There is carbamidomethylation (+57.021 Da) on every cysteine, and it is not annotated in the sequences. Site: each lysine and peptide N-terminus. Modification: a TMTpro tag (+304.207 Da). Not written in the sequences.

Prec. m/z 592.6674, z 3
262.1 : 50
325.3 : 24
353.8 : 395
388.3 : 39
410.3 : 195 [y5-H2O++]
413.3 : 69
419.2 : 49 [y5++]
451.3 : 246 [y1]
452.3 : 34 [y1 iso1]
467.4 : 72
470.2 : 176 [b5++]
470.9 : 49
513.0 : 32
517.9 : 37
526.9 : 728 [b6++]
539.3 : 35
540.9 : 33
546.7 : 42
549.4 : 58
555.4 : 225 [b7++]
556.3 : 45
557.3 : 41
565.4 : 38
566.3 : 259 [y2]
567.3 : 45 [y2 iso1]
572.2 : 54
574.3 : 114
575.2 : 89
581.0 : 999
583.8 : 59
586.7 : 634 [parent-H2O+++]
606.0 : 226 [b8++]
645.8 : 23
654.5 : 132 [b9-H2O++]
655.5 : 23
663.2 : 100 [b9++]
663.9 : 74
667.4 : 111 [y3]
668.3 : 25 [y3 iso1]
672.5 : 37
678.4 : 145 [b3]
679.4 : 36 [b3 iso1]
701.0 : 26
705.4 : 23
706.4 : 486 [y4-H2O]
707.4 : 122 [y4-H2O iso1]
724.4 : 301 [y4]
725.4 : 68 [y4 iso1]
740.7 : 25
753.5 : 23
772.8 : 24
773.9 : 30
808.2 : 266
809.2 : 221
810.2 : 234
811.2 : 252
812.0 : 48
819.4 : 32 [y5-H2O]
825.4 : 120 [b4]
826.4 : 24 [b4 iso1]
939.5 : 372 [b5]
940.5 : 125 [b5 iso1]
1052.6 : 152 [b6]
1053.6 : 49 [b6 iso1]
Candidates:
1. LMEFNLGTDK | confident
Matched intensity: 58% | Cleavages seen: 7 of 9 | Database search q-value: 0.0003 | Protein match: Exocyst complex component 5 (Exoc5, P97878) | Protein's organism: Rattus norvegicus | Neutral mass: 1774.980 Da | Stretches of unproven order: L1-E3

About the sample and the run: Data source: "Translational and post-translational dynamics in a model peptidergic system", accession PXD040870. Sample source (organism): Rattus norvegicus. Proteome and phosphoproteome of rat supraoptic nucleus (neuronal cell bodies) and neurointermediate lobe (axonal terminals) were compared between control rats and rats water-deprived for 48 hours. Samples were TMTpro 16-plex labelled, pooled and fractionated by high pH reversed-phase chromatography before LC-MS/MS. Proteolysis was carried out with trypsin. Note that the data were acquired on Orbitrap Fusion Lumos with CID fragmentation. Fragment masses are of low resolution, good to about 0.5 m/z.